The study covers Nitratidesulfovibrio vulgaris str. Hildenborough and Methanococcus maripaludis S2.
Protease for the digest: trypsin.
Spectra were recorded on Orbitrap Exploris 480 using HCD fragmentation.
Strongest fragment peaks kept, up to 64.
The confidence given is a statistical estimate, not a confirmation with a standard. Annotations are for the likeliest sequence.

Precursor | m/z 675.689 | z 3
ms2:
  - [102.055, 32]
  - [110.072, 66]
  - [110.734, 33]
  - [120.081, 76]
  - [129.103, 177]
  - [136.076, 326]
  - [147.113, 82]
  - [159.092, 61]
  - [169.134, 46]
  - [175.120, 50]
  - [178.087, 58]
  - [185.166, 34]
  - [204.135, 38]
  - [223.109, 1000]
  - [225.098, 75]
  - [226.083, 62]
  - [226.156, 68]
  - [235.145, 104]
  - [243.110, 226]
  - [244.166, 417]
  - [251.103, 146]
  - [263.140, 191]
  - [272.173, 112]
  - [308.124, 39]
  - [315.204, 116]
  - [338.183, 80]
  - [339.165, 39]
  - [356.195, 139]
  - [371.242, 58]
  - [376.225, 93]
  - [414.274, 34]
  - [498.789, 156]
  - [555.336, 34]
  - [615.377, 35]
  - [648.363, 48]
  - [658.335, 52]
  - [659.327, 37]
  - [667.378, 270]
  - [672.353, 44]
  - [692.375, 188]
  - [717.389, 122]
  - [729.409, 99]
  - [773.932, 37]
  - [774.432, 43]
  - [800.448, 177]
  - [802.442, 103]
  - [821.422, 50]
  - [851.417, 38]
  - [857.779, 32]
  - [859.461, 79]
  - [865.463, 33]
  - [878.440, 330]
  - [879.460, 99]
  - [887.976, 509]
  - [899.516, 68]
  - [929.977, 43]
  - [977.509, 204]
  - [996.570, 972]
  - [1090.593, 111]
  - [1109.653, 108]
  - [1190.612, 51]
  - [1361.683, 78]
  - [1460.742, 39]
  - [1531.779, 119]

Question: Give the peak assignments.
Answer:
| m/z | ion |
|---|---|
| 147.11 | y1 |
| 244.17 | y2 |
| 315.20 | y3 |
| 414.27 | y4 |
| 672.35 | y6 |
| 717.39 | y12++ |
| 773.93 | y13++ |
| 802.44 | y14++ |
| 859.46 | y15++ |
| 887.98 | y16++ |
| 251.10 | b2 |
| 308.12 | b3 |
| 129.10 | y1-H2O |
| 226.16 | y2-H2O |
| 879.46 | y16-NH3++ |
| 223.11 | a2 |
| 102.06 | E immonium |
| 136.08 | Y immonium |
| 774.43 | y13++ isotope |

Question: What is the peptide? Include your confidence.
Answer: {"SYGNGIYLRDTIEEVAPK": "99%"}

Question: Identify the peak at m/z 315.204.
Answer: That's y3 at m/z 315.204, in other words the last 3 residues (APK), charge 1+.

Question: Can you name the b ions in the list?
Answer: b2 and b3.